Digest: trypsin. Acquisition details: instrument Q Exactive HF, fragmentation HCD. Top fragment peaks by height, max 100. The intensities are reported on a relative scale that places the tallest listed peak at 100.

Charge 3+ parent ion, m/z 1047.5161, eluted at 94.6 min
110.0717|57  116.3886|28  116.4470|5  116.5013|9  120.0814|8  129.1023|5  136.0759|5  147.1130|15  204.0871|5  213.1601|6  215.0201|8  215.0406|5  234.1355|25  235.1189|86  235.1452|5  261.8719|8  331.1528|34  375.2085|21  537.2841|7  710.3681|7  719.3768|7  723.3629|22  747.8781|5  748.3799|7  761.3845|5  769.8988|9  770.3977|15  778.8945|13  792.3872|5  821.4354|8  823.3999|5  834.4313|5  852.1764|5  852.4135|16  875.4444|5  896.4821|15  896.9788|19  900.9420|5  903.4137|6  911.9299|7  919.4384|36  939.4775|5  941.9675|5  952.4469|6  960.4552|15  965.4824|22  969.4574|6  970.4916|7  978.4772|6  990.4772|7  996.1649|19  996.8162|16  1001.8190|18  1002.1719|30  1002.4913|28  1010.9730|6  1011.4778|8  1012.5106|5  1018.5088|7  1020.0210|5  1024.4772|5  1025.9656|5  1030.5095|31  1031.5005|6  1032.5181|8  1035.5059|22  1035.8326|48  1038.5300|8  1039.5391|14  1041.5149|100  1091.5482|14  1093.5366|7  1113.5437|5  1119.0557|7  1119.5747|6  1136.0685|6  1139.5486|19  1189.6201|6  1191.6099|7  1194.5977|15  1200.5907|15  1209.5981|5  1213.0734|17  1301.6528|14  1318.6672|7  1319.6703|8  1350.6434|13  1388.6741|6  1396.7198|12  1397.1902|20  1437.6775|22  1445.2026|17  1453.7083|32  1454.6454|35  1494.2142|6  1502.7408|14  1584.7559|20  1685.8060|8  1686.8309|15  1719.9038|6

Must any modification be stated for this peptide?
No, none.

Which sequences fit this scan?
HPNGTQETILLNHTFNETQIEWFRAGS
Estimated confidence: near certain, 99%
Not ruled out: none close

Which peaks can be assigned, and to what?
1041.5149 prec-H2O+++, 235.1189 b2, 110.0717 immonium H, 331.1528 b3-H2O, 1453.7083 y25++, 723.3629 y6, 965.4824 y8, 1437.6775 y12, 1584.7559 y13, 1001.8190 y26+++, 1445.2026 b24-H2O++, 852.4135 y7, 1686.8309 b15-NH3, 1194.5977 y10, 770.3977 b14-H2O++ M+1, 960.4552 b9-H2O, 1200.5907 b21-H2O++, 1091.5482 b10, 1301.6528 b12-NH3, 778.8945 b14++, 769.8988 b14-H2O++, 1685.8060 y14, 1319.6703 b12 M+1, 120.0814 immonium F, 1093.5366 y9, 1318.6672 b12, 911.9299 y15++, 719.3768 b13-H2O++, 537.2841 y5, 978.4772 b9, 903.4137 y15-NH3++, 1136.0685 b20-H2O++, 1209.5981 b21++, 900.9420 b16-NH3++, 1024.4772 b18++